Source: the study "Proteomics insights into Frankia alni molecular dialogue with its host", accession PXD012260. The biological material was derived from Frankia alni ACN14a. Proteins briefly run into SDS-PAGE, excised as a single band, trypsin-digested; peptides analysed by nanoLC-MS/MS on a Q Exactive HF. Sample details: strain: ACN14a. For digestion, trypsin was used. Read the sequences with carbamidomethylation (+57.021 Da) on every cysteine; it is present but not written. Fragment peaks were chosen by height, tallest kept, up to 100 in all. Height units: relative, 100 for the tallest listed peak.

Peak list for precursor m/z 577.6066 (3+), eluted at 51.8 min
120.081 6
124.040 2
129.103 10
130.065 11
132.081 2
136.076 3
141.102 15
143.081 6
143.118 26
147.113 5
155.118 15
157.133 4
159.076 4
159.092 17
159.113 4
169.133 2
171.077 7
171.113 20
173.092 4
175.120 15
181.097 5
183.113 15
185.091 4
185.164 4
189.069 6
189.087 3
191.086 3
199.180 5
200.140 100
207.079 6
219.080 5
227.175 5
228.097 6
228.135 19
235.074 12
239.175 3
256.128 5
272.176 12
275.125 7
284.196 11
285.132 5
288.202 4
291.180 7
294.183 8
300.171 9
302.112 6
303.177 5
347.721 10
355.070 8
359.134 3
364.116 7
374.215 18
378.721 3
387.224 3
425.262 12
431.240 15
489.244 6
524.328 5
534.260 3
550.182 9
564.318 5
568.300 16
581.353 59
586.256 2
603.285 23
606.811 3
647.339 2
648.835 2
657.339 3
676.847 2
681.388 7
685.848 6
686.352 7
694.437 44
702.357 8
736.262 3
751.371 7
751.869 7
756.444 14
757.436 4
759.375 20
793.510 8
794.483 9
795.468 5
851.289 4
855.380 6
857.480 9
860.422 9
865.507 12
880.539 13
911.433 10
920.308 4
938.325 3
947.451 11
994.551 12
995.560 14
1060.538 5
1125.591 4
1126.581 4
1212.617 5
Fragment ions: 159.092 -> imm(W), 171.077 -> b2-CH4SO+, 175.120 -> y1+, 207.079 -> a2+, 235.074 -> b2+, 288.202 -> y2+, 291.180 -> y5++, 347.721 -> y6++, 364.116 -> b3+, 425.262 -> y3+, 524.328 -> y4+, 550.182 -> b5+, 564.318 -> y5-NH3+, 581.353 -> y5+, 648.835 -> y11++, 694.437 -> y6+, 736.262 -> b6+, 793.510 -> y7+, 851.289 -> b7+, 880.539 -> y8+, 920.308 -> b8-H2O+, 938.325 -> b8+, 995.560 -> y9+
Proposed peptide: M(ox)SEADWDSVIGVHLR
Reliability: 0.90
Chemical formula: C74H115N21O25S; Mass error: -6.6 ppm; Intensity explained: 28%; From protein: Short chain dehydrogenase (FRAAL3460, Q0RK55); Location: 102-116; Taxon: Frankia alni; Order not fixed by the main ion series: M1-S2
Another precursor seems to contribute: NIMGTSMEALIHHFK [z=3] - 147.113 -> y1+, 228.135 -> b2+, 294.183 -> y2+, 431.240 -> y3+, 568.300 -> y4+, 681.388 -> y5+, 865.507 -> y7+, 994.551 -> y8+, 1125.591 -> y9+, 1212.617 -> y10+